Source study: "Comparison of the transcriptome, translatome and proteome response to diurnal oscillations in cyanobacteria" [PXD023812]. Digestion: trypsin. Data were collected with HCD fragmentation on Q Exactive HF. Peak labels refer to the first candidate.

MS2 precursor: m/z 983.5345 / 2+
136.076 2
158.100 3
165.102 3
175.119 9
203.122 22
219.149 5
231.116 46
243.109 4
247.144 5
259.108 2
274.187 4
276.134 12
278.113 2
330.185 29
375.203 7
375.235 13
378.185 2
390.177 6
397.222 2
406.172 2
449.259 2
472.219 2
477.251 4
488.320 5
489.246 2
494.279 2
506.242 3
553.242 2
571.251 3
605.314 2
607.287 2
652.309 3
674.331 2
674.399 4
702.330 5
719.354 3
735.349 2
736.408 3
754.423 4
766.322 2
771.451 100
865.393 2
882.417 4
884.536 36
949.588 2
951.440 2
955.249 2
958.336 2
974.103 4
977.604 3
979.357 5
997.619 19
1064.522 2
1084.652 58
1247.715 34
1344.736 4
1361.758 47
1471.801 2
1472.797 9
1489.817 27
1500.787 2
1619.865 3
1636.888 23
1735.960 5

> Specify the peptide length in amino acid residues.
Peptide length = 16 residues.

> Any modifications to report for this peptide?
No, none.

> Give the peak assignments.
y1	175.119
y2	274.187
y3	375.235
y4	488.320
y5	674.399
y6	771.451
y7	884.536
y8	997.619
y9	1084.652
y10	1247.715
y11	1361.758
y12	1489.817
y13	1636.888
y14	1735.960
b2	231.116
b3	330.185
b4	477.251
b5	605.314
b6	719.354
b7	882.417
y6-NH3	754.423
y11-NH3	1344.736
y12-H2O	1471.801
y12-NH3	1472.797
y12-H2O++	736.408
y13-NH3	1619.865
b6-NH3	702.330
b7-NH3	865.393
b8-H2O	951.440
b9-H2O	1064.522
a2	203.122
a4	449.259
internal-VF-CO	219.149
internal-QN	243.109
internal-VF	247.144
internal-FQ	276.134
internal-NY	278.113
internal-VFQ	375.203
internal-FQN	390.177
internal-LPW	397.222
internal-QNY	406.172
internal-VFQN	489.246
internal-FQNY	553.242
immonium Y	136.076

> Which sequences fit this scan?
#1 MVVFQNYSLLPWLTVR (99%)

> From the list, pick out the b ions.
b2, b3, b4, b5, b6 and b7.

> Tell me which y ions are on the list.
y1, y2, y3, y4, y5, y6, y7, y8, y9, y10, y11, y12, y13 and y14.

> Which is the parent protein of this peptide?
Nitrate import ATP-binding protein NrtC (nrtC, P73450), residues 81 to 96.

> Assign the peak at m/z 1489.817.
What appears at m/z 1489.817 is y12, namely the last 12 residues (QNYSLLPWLTVR), charge 1+.